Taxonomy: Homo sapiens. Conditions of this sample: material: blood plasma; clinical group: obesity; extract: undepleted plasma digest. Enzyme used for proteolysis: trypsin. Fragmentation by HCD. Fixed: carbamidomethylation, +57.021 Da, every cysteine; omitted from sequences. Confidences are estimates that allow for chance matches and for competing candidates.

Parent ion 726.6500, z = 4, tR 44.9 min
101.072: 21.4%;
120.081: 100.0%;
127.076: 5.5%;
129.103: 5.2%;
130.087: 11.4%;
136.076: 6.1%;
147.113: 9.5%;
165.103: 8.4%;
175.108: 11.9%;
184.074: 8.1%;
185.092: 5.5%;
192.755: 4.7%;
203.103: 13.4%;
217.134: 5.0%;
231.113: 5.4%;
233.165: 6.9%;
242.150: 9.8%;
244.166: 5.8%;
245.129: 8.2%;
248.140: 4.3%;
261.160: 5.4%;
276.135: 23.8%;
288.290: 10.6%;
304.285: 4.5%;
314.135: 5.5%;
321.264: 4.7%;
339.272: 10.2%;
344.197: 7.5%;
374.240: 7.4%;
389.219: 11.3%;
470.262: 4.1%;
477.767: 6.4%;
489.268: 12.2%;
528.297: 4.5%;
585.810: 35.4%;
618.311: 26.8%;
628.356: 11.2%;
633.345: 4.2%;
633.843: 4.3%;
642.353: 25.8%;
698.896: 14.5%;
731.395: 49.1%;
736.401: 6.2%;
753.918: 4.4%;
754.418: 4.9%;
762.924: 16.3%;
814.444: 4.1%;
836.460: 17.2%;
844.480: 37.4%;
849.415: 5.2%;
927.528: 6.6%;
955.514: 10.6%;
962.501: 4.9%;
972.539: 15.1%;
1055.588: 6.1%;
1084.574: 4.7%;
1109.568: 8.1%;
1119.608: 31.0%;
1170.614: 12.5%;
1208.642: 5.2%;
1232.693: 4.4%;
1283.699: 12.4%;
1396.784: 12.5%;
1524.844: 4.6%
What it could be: {"TTEVLRNLQDLLQFIFQLIEDNIK": "secure, 99%"}
Elemental formula: C132H215N33O40
Error: -3.3 ppm
Bond coverage: 17 of 23
Protein: Apolipoprotein B-100 (APOB, P04114)
Residues: 4292-4315
Taxon: Homo sapiens
Explained peaks:
- 147.113: y1+
- 374.240: y3+
- 489.268: y4+
- 618.311: y5+
- 731.395: y6+
- 844.480: y7+
- 972.539: y8+
- 1119.608: y9+
- 1232.693: y10+
- 754.418: y12++
- 203.103: b2+
- 814.444: b7+
- 927.528: b8+
- 1055.588: b9+
- 528.297: b9++
- 1170.614: b10+
- 585.810: b10++
- 1283.699: b11+
- 642.353: b11++
- 1396.784: b12+
- 698.896: b12++
- 1524.844: b13+
- 762.924: b13++
- 836.460: b14++
- 129.103: y1-H2O+
- 130.087: y1-NH3+
- 955.514: y8-NH3+
- 477.767: y8-H2O++
- 185.092: b2-H2O+
- 314.135: b3-H2O+
- 633.345: b11-H2O++
- 633.843: b11-NH3++
- 753.918: b13-H2O++
- 175.108: a2+
- 233.165: int FI-CO
- 242.150: int LQ
- 248.140: int QF-CO
- 261.160: int FI
- 276.135: int QF
- 389.219: int LQF
- 470.262: int LQDL
- 101.072: immonium Q
- 120.081: immonium F